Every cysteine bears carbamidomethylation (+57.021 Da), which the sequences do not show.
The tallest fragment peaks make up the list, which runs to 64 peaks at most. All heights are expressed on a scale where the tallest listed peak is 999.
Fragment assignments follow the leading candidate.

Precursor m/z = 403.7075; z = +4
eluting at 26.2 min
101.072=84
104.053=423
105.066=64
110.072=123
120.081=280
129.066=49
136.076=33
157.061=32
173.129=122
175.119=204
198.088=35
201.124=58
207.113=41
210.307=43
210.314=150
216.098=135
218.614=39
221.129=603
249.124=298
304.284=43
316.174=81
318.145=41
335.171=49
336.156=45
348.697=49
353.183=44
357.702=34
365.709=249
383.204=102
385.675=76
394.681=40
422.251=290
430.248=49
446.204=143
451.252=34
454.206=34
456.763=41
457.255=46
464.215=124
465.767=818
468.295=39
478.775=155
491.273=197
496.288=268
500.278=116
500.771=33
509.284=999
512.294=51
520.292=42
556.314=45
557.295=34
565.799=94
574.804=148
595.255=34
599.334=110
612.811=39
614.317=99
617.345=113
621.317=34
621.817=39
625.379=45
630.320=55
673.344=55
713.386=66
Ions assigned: {"175.119": "y1", "316.174": "y4 2+", "365.709": "y5 2+", "422.251": "y6 2+", "465.767": "y7 2+", "509.284": "y8 2+", "574.804": "y9 2+", "249.124": "b2", "336.156": "b3", "464.215": "b4", "595.255": "b5", "451.252": "y3-NH3", "614.317": "y4-NH3", "713.386": "y5-NH3", "456.763": "y7-H2O 2+", "457.255": "y7-NH3 2+", "500.278": "y8-H2O 2+", "500.771": "y8-NH3 2+", "565.799": "y9-H2O 2+", "630.320": "y10-NH3 2+", "673.344": "y11-H2O 2+", "318.145": "b3-H2O", "446.204": "b4-H2O", "221.129": "a2", "173.129": "int SL-CO", "198.088": "int SQ-H2O", "201.124": "int SL", "216.098": "int SQ", "101.072": "immonium Q", "104.053": "immonium M", "110.072": "immonium H", "120.081": "immonium F", "136.076": "immonium Y"}
Ranking:
#1 TFSQMSSLVYHRR (99%)
Mods: none
Elemental formula: C70H110N22O20S
Calculated monoisotopic mass: 1610.7987 Da
Precursor mass error: +1.3 ppm
Explained intensity: 74%
Backbone bonds with an ion: 9 of 12
Organism: Homo sapiens
Precursor neutral mass: 1610.801 Da

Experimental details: This sample is of Homo sapiens origin. Recorded for this sample: strain: U2OS; material: cells; method: Q Exactive HF; fraction: F6. The digest was prepared with trypsin. Fragmentation type: HCD.